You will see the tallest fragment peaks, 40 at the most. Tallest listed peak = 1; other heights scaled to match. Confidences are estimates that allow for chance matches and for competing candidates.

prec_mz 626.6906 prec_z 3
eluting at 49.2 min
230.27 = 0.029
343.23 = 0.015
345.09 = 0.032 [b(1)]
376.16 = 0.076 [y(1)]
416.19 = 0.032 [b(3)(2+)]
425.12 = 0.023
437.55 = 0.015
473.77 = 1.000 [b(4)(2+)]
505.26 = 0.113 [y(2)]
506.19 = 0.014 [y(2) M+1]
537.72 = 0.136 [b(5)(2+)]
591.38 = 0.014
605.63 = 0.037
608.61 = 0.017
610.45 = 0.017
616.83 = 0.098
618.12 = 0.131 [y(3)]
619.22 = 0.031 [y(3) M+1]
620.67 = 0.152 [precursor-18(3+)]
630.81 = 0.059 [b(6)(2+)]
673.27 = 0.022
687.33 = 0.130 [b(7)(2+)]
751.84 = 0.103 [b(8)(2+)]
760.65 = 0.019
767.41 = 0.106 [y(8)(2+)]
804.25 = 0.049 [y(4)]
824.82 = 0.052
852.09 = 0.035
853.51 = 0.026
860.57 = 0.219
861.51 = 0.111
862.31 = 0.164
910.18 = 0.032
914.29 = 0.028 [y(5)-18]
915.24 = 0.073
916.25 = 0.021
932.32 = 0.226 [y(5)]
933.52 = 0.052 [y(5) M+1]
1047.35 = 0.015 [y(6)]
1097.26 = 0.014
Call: (+229.16)-DK(+229.16)EDQWLEK(+229.16) [almost certain, 99%]
Mods: a TMT 6/10/11-plex tag on the N-terminus, a TMT 6/10/11-plex tag on K2 and a TMT 6/10/11-plex tag on K9
Elemental formula: C76[13C]12H139N16[15N]3O25
Precursor error: -0.2 ppm
Explained intensity: 70%
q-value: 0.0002
Protein: Neural cell adhesion molecule 2 (Ncam2, O35136)
Residues: 634-642
Protein's organism: Mus musculus
Precursor neutral mass: 1877.050 Da
Order not shown by the fragments: K2-E3

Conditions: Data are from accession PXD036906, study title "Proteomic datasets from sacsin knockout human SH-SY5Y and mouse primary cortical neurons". In terms of species, the sample is from Mus musculus. The digestion used trypsin. Fragmentation method: CID. Fragment masses are of low resolution, good to about 0.5 m/z.